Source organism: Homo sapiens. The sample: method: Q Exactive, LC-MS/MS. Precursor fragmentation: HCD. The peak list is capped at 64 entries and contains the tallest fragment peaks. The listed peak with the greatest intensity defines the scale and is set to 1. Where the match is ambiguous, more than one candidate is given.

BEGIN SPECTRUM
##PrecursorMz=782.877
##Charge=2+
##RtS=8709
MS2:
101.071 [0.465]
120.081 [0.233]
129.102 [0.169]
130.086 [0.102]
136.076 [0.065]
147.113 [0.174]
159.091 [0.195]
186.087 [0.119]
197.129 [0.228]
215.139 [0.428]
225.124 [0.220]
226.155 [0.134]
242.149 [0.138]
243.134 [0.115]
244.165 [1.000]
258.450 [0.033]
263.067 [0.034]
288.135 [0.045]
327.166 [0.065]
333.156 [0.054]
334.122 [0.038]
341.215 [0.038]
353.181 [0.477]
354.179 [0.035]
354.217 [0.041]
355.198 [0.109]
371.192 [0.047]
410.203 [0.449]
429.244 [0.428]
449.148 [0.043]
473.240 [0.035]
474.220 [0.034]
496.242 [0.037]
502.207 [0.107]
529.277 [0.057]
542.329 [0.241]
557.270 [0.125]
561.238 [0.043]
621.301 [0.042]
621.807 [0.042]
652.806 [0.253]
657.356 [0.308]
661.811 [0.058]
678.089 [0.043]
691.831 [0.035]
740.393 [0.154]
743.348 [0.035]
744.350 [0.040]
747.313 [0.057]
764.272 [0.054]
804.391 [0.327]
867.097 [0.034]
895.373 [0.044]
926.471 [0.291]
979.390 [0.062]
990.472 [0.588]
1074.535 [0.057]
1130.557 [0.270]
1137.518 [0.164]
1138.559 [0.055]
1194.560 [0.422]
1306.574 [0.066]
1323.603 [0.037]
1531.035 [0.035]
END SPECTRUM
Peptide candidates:
1. ELQGFWM(ox)DIGQPK, near certain
Chemical formula: C71H105N17O21S
Calculated mass: 1563.7392 Da
Cleavages seen: 9 of 12
Protein match: Mannose-1-phosphate guanylyltransferase catalytic subunit beta (GMPPB, Q9Y5P6)
Species: Homo sapiens
Order not shown by the fragments: E1-L2, G4-F5, G10-Q11
Annotation:
147.113 y1+ +K
244.165 y2+ +P
429.244 y4+ +GQ
542.329 y5+ +I
657.356 y6+ +D
804.391 y7+ +M(ox)
990.472 y8+ +W
1194.560 y10+ +GF
661.811 y11++ +Q
243.134 b2+ +EL
371.192 b3+ +Q
129.102 y1-H2O+
130.086 y1-NH3+
226.155 y2-H2O+
355.198 y3-NH3+
740.393 y7-CH4SO+
926.471 y8-CH4SO+
1130.557 y10-CH4SO+
652.806 y11-H2O++
225.124 b2-H2O+
353.181 b3-H2O+
410.203 b4-H2O+
557.270 b5-H2O+
743.348 b6-H2O+
215.139 a2+
186.087 int. QG
242.149 int. LQ
263.067 int. M(ox)D
333.156 int. QGF
334.122 int. WM(ox)
449.148 int. WM(ox)D
101.071 imm Q
120.081 imm F
159.091 imm W